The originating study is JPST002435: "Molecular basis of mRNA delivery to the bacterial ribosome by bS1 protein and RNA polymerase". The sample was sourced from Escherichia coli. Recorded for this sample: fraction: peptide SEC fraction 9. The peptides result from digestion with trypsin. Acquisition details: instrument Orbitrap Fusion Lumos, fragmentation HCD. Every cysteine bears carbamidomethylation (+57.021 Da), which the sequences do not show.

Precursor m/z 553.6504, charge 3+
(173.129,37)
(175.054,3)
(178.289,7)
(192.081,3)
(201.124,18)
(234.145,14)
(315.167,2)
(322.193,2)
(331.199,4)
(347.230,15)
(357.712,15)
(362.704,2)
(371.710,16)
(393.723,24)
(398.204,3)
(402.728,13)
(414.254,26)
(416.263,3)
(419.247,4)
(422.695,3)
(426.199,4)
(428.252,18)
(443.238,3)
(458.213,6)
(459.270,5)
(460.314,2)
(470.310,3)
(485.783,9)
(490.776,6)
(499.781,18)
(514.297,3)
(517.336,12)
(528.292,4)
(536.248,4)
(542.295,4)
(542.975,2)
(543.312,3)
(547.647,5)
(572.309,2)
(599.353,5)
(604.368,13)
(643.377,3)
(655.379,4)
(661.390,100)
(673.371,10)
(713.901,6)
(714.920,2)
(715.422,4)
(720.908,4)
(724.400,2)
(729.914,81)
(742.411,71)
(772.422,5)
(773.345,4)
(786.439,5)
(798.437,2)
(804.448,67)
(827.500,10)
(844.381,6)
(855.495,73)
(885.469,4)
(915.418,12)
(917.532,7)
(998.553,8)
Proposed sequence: SLLREE[Methyl]IE[Methyl]GSGILSK
Confidence: highly likely, 85%
Chemical formula: C72H127N19O25; Explained intensity: 82%; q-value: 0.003; Taxon: Escherichia coli; Neutral mass: 1657.929 Da
Assignments:
234.145: y2
347.230: y3
460.314: y4
517.336: y5
604.368: y6
661.390: y7
331.199: y7^2
804.448: y8
402.728: y8^2
917.532: y9
459.270: y9^2
673.371: y12^2
729.914: y13^2
201.124: b2
470.310: b4
599.353: b5
742.411: b6
371.710: b6^2
855.495: b7
428.252: b7^2
998.553: b8
499.781: b8^2
528.292: b9^2
643.377: y7-H2O
322.193: y7-H2O^2
393.723: y8-H2O^2
720.908: y13-H2O^2
724.400: b6-H2O
362.704: b6-H2O^2
419.247: b7-H2O^2
490.776: b8-H2O^2
173.129: a2
827.500: a7
547.647: precursor-H2O^3
315.167: int GSGI
542.295: int LREE[Methyl]